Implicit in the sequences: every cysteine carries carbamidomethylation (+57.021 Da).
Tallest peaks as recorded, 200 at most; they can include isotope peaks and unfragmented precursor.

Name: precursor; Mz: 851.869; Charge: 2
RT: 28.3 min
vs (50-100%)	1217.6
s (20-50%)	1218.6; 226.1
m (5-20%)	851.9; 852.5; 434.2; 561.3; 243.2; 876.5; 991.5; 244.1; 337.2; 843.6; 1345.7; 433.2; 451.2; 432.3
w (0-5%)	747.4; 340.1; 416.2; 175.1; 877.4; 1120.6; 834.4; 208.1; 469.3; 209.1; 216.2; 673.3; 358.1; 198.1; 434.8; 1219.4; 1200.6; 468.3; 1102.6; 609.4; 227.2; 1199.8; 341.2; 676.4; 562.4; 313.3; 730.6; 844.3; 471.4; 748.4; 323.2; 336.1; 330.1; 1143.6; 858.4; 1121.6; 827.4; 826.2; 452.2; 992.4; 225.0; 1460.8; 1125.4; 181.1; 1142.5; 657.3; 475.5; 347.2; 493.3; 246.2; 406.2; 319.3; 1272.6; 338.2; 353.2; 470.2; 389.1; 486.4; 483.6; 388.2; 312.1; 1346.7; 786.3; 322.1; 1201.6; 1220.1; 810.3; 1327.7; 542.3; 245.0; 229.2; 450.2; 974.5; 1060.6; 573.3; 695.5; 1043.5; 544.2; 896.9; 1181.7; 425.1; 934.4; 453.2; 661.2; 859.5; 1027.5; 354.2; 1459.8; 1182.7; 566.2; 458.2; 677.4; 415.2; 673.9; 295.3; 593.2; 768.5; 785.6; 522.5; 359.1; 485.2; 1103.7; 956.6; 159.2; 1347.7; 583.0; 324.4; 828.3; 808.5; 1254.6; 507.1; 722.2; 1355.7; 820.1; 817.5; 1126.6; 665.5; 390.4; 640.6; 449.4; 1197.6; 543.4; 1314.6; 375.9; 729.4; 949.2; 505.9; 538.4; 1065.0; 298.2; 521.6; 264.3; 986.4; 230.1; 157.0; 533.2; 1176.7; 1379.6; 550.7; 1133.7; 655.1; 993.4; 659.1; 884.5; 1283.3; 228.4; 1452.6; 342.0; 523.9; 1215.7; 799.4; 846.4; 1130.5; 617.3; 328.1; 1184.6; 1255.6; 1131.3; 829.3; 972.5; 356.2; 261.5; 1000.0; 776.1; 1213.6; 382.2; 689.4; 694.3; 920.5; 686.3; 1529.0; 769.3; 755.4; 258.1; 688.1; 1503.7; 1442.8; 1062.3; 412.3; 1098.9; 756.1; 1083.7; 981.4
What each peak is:
175.1 → y1
216.2 → a2
226.1 → b2-H2O
244.1 → b2
340.1 → b3-H2O
358.1 → b3
359.1 → b3 iso1
432.3 → y3
468.3 → b4-H2O
469.3 → b4-NH3
470.2 → b4-NH3 iso1
561.3 → y4
562.4 → y4 iso1
609.4 → y10²⁺
673.3 → y11²⁺
747.4 → y6
748.4 → y6 iso1
876.5 → y7
877.4 → y7 iso1
991.5 → y8
992.4 → y8 iso1
1102.6 → y9-H2O
1103.7 → y9-H2O iso1
1120.6 → y9
1121.6 → y9 iso1
1200.6 → y10-NH3
1201.6 → y10-NH3 iso1
1217.6 → y10
1218.6 → y10 iso1
1345.7 → y11
1346.7 → y11 iso1
Peptide candidates:
1) [+27.9949]-SQNKPEDEADEWAR - 0.85
Explained intensity: 55%
Backbone bonds with an ion: 10 of 13
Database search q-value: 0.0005
Source protein: LIM domain-binding protein 3 (LDB3, O75112)
Location: 252-265
Observed mass: 1701.723 Da

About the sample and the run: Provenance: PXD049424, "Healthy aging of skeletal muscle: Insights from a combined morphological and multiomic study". The sample was obtained from Homo sapiens. The proteins were cleaved with trypsin. Fragmentation was carried out by HCD, with Orbitrap Fusion Lumos as the instrument. Expect fragment mass errors of up to 0.5 m/z.